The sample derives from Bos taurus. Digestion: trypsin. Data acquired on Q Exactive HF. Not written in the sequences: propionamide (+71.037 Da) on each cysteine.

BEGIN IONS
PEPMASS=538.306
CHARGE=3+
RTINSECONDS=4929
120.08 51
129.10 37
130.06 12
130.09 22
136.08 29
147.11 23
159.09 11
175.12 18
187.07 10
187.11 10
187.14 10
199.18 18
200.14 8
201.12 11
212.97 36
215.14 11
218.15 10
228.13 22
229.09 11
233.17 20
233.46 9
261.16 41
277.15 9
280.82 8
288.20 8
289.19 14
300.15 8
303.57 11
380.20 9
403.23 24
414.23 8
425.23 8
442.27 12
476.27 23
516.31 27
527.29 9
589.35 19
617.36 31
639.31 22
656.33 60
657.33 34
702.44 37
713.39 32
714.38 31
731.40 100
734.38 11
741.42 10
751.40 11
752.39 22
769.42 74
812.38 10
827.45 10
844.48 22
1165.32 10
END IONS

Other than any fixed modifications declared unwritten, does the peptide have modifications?
None to report.

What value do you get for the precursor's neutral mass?
1611.896 Da, found by subtracting 1.00728 from the m/z and multiplying the difference by 3.

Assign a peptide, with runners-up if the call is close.
KNNLGELINTLNAAK, 99%

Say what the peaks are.
y7 = 731.40; b7 = 769.42; b6 = 656.33; y1-H2O = 129.10; y7-H2O = 713.39; y6 = 617.36; y7-NH3 = 714.38; y5 = 516.31; y4 = 403.23; y1 = 147.11; int NL = 228.13; b7-NH3 = 752.39; y8 = 844.48; b6-NH3 = 639.31; y1-NH3 = 130.09; y3 = 289.19; int TL = 215.14; y14-NH3^2+ = 734.38; int NN = 229.09; b7-H2O = 751.40; y2-NH3 = 201.12; a7 = 741.42; int GE = 187.07; int TL-CO = 187.14; y2 = 218.15; y8-NH3 = 827.45; b5 = 527.29; y8-NH3^2+ = 414.23; y2-H2O = 200.14; int LGE = 300.15